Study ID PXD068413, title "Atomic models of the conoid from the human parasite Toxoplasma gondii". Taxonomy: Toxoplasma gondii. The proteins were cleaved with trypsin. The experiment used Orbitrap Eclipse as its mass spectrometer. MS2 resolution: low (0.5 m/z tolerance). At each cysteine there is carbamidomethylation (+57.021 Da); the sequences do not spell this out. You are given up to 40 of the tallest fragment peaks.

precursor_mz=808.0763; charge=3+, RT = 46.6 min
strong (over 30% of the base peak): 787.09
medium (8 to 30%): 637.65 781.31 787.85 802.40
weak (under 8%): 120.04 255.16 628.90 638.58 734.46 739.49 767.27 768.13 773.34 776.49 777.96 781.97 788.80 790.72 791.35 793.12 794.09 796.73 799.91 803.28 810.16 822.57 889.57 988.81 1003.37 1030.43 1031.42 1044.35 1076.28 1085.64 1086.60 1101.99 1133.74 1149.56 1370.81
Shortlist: none found